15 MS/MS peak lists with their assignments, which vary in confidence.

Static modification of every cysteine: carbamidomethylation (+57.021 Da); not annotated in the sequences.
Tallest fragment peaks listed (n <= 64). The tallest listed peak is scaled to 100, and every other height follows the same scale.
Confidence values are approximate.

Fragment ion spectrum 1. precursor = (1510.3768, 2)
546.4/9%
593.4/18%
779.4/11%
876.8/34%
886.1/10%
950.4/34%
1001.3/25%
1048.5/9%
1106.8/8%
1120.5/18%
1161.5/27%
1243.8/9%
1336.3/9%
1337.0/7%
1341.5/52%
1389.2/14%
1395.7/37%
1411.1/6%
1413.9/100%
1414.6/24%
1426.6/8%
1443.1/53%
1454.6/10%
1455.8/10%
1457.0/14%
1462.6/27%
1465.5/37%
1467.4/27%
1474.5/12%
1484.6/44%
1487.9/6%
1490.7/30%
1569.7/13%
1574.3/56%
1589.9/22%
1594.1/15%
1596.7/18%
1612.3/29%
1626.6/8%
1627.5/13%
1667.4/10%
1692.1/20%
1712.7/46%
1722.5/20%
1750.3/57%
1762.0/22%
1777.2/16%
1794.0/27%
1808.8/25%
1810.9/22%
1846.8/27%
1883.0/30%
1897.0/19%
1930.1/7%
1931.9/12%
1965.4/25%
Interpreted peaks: nothing assigned
Matches: unassigned

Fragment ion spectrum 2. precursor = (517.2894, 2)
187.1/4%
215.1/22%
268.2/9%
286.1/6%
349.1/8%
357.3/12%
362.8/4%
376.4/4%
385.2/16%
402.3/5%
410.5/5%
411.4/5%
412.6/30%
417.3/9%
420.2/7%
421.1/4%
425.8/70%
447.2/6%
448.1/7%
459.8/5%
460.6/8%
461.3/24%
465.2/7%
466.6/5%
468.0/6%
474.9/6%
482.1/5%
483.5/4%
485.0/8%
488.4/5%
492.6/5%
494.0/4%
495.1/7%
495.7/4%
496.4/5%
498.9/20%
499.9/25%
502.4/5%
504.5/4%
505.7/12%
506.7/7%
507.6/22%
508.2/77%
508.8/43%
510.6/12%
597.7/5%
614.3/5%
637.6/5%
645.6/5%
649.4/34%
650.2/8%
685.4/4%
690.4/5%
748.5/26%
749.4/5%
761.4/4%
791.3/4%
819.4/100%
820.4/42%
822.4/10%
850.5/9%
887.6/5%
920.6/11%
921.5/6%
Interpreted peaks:
349.1 → y3
420.2 → y4
649.4 → y6
748.5 → y7
819.4 → y8
920.6 → y9
215.1 → b2
286.1 → b3
385.2 → b4
614.3 → b6
685.4 → b7
887.6 → b9
402.3 → y4-H2O
268.2 → b3-H2O
496.4 → b5-NH3
187.1 → a2
357.3 → a4
508.2 → parent-H2O 2+
650.2 → y6 isotope
749.4 → y7 isotope
820.4 → y8 isotope
921.5 → y9 isotope
Matches: {"ITAVQTAAMK": "75%", "TLAVQTAAMK": "15%"}
The fragments do not clearly separate these candidates.

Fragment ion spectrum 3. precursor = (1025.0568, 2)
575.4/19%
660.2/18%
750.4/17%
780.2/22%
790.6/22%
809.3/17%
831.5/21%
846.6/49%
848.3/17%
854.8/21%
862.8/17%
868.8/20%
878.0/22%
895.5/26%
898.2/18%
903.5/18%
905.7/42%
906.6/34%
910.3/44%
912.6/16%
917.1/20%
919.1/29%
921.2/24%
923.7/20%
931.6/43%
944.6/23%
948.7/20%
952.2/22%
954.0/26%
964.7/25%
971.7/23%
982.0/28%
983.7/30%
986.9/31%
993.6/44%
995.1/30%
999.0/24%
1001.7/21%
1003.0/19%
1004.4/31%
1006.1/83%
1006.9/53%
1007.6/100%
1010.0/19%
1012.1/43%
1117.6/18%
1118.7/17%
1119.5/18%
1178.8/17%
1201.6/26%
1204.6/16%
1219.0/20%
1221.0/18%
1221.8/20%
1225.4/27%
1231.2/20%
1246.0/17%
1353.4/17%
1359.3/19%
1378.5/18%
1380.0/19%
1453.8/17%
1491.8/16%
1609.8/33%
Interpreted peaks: nothing assigned
Matches: unidentified

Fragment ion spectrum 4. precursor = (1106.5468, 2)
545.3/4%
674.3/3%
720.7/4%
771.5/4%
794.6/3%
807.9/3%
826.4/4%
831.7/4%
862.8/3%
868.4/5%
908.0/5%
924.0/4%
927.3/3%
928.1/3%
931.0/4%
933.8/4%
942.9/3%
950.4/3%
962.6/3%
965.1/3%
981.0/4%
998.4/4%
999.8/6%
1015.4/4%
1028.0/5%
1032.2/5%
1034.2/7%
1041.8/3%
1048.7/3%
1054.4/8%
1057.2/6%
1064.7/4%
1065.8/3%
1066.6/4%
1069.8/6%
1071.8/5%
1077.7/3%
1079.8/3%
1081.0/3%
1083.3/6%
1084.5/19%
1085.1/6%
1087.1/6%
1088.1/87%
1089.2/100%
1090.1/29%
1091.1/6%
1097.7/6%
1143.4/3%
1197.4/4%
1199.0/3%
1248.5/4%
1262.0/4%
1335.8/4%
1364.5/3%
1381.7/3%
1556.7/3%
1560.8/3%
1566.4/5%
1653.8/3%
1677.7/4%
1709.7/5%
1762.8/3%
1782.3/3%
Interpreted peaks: nothing assigned
Matches: no reliable match

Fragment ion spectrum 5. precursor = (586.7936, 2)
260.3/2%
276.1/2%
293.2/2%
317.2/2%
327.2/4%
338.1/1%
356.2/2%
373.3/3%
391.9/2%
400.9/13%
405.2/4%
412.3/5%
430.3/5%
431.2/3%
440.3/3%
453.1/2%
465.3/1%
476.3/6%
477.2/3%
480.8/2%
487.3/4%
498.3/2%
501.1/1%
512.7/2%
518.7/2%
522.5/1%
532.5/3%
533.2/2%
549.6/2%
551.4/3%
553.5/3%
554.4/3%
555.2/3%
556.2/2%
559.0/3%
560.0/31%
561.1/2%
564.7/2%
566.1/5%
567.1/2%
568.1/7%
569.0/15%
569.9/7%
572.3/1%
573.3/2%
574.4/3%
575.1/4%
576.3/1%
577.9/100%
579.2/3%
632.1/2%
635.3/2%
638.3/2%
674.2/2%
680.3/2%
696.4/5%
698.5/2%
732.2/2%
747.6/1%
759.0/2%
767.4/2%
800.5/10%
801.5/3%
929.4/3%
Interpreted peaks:
476.3 → y4
800.5 → y7
400.9 → y7 2+
929.4 → y8
373.3 → b3
767.4 → b7-NH3
577.9 → parent-H2O 2+
477.2 → y4 isotope
801.5 → y7 isotope
Matches: {"QDEPLNSELK": "80%"}

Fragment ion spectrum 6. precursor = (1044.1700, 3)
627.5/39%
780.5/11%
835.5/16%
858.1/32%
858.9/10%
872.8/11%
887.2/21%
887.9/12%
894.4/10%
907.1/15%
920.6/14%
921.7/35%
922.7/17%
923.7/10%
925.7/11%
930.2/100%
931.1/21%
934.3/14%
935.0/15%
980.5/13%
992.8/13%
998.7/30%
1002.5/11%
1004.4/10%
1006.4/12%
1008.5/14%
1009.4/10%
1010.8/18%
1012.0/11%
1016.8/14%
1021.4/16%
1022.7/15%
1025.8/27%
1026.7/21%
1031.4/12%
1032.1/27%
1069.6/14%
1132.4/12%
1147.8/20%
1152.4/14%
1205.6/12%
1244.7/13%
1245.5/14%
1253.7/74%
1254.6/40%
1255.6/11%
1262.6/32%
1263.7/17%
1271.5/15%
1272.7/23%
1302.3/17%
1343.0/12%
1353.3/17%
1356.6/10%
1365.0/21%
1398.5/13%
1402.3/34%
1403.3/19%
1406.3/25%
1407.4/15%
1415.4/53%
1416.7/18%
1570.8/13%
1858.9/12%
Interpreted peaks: nothing assigned
Matches: no confident match

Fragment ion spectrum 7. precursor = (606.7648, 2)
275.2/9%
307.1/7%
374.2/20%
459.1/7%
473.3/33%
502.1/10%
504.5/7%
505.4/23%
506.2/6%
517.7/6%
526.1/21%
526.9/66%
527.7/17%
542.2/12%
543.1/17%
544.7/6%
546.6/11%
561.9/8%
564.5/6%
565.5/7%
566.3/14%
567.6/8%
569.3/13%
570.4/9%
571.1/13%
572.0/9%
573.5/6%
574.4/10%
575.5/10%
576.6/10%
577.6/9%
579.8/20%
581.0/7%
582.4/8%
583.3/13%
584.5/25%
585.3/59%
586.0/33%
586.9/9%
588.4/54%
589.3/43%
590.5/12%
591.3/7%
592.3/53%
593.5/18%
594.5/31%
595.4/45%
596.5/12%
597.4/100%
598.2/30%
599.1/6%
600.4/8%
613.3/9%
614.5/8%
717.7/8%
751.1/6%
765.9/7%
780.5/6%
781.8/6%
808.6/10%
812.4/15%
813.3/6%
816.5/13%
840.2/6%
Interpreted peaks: nothing assigned
Matches: no confident match

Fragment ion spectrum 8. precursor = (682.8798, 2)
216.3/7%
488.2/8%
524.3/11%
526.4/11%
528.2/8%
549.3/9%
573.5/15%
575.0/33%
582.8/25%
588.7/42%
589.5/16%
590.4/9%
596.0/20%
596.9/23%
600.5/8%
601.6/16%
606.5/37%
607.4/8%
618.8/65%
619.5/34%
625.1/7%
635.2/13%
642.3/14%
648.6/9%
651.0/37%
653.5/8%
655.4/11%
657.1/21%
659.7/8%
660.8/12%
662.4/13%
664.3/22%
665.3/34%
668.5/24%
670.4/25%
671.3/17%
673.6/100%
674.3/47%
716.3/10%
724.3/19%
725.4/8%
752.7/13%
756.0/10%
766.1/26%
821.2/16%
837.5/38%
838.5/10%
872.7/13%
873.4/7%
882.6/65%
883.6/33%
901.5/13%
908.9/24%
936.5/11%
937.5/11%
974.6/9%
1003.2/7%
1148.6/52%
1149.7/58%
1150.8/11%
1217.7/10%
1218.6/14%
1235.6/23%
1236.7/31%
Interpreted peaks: nothing assigned
Matches: unassigned

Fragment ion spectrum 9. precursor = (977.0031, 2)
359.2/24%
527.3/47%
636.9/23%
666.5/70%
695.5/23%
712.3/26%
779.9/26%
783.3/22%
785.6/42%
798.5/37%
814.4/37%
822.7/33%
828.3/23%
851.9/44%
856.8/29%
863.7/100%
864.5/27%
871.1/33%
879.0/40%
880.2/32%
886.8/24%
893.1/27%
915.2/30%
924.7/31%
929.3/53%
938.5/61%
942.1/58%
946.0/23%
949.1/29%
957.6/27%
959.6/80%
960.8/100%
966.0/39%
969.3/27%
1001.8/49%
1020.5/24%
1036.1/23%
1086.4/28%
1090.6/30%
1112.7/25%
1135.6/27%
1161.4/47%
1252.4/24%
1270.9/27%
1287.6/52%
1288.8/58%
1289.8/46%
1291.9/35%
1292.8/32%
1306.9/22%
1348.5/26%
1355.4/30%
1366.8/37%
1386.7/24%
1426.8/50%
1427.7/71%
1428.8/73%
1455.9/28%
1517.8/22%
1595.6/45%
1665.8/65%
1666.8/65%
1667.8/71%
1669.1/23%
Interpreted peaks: nothing assigned
Matches: no confident match

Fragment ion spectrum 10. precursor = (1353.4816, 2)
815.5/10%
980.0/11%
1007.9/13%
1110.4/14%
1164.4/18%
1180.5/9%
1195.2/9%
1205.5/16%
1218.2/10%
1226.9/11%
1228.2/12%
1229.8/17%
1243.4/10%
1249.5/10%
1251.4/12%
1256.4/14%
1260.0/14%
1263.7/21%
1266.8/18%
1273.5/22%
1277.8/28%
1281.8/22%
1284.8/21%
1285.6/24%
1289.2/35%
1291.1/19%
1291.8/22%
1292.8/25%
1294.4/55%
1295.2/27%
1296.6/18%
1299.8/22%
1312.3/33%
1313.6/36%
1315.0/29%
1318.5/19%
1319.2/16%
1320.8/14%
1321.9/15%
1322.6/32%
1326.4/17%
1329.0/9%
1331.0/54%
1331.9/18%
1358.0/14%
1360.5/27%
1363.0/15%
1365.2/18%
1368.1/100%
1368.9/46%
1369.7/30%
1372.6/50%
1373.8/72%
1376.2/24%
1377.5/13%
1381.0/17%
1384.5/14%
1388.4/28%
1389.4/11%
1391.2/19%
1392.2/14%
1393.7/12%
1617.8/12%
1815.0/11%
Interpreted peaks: nothing assigned
Matches: no peptide assigned

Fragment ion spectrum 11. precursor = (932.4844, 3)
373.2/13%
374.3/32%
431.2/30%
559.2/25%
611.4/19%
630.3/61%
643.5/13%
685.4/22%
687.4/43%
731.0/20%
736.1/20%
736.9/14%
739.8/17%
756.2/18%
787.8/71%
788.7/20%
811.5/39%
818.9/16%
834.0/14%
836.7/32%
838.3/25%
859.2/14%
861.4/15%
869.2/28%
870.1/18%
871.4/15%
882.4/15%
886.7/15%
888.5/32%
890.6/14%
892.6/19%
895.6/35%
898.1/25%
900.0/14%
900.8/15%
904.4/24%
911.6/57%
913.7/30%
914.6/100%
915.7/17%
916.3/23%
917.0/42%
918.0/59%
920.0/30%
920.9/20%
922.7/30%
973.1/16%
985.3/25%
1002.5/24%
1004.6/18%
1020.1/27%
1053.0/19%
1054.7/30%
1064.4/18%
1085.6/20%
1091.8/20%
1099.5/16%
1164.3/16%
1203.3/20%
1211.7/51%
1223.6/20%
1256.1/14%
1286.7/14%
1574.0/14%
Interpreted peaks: nothing assigned
Matches: no peptide assigned

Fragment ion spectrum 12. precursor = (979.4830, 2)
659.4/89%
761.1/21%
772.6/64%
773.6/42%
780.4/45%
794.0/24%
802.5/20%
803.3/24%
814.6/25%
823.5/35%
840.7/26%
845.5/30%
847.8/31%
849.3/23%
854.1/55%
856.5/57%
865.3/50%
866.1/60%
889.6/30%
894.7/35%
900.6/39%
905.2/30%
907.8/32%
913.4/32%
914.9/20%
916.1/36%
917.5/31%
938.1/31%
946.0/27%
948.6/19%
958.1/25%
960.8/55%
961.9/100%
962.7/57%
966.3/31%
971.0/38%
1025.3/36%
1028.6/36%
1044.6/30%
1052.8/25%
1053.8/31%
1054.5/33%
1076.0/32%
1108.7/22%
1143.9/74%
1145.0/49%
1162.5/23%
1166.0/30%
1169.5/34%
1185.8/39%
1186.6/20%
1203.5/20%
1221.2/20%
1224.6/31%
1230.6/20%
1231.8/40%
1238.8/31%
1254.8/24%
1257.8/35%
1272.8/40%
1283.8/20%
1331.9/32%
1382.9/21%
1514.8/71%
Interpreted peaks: nothing assigned
Matches: not identified

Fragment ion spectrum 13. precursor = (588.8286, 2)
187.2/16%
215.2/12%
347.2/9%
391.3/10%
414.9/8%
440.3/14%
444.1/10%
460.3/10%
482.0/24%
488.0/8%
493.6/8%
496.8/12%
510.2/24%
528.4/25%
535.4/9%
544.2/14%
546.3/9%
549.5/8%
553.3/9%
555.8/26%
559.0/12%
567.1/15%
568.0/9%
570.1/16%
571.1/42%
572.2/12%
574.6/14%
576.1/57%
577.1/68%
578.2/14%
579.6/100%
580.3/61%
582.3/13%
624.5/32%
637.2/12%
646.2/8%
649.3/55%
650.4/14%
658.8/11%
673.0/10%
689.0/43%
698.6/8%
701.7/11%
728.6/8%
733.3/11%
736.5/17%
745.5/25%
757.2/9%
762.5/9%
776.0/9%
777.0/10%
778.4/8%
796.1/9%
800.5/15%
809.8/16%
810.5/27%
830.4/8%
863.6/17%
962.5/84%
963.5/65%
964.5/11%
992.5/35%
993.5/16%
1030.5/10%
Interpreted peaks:
649.3 → y5
762.5 → y6
863.6 → y7
992.5 → y8
496.8 → y8 2+
553.3 → y9 2+
528.4 → b5
1030.5 → b9
736.5 → b7-H2O
579.6 → parent-H2O 2+
650.4 → y5 isotope
993.5 → y8 isotope
Matches: {"AIETLPEYLK": "90%"}

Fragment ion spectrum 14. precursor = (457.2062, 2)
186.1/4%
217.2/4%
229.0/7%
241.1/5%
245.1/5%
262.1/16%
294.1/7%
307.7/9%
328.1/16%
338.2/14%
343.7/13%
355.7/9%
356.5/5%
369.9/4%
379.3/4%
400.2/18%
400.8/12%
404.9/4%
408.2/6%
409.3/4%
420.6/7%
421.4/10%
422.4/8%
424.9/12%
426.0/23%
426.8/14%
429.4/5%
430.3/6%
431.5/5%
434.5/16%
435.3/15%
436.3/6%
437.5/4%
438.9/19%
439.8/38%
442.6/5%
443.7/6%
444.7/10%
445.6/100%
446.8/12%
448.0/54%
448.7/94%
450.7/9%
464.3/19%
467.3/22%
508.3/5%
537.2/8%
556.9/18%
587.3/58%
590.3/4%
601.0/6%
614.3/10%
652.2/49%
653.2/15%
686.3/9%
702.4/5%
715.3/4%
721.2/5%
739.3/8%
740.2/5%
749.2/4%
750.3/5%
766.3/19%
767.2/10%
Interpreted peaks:
294.1 → y2
408.2 → y3
537.2 → y4
652.2 → y5
766.3 → y6
262.1 → b2
245.1 → b2-NH3
750.3 → b6-NH3
448.0 → parent-H2O 2+
653.2 → y5 isotope
Matches: {"FNDENFK": "95%"}

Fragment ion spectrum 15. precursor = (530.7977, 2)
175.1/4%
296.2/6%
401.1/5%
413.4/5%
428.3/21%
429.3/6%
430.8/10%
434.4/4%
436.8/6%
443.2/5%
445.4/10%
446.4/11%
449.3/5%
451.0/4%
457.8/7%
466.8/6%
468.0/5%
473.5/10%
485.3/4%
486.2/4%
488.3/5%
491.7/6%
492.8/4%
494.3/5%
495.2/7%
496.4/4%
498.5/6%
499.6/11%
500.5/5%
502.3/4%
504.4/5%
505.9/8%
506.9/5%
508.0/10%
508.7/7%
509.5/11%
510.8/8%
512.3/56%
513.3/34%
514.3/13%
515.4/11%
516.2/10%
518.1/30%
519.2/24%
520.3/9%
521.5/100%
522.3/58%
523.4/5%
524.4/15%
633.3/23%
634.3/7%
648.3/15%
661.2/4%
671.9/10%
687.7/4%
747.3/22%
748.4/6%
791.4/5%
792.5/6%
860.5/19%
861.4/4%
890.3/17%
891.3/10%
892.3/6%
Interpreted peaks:
648.3 → y6
747.3 → y7
860.5 → y8
430.8 → y8 2+
413.4 → b4
502.3 → y5-NH3
296.2 → b3-H2O
524.4 → b5-H2O
521.5 → parent-H2O 2+
748.4 → y7 isotope
861.4 → y8 isotope
Matches: {"LSIVEEGSVK": "80%"}

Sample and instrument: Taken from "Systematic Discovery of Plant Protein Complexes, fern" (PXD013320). Source species: Ceratopteris richardii. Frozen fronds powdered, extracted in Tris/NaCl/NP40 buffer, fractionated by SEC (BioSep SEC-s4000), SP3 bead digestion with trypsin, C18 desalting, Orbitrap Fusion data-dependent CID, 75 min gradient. Digestion of the proteins employed trypsin. Source instrument: Orbitrap Fusion. Low-resolution MS/MS; allow 0.5 m/z on fragment masses.